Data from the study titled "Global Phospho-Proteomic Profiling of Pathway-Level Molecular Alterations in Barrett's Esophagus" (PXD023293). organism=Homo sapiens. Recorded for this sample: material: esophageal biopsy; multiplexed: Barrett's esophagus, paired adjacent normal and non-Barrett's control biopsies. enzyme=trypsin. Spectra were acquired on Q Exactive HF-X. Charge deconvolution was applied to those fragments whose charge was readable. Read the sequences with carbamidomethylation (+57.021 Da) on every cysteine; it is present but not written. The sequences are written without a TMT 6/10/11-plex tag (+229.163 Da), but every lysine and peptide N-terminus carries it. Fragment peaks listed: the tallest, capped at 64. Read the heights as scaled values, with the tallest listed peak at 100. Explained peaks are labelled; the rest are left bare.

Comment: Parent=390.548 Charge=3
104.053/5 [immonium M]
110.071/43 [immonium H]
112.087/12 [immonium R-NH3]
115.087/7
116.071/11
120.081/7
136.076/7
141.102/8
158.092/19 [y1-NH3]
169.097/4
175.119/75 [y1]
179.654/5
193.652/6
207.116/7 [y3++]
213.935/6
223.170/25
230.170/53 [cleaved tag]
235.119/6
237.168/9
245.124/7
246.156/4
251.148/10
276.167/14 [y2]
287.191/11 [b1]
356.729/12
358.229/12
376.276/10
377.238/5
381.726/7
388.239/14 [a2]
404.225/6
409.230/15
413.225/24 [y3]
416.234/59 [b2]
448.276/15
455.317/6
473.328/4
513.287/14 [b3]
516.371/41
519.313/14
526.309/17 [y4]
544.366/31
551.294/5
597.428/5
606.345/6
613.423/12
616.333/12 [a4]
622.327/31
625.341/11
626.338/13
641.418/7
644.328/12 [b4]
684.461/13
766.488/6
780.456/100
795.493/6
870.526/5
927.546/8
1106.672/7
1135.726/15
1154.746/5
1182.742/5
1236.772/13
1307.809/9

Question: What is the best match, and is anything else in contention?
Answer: GEPMLHTR
Probability correct: 0.99
Could also be: none in contention

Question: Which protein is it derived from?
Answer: RNA polymerase II subunit A C-terminal domain phosphatase (CTDP1, Q9Y5B0), residues 217 to 224.

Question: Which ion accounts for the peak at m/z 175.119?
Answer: m/z 175.119 is y1: the last residue (R), charge 1+.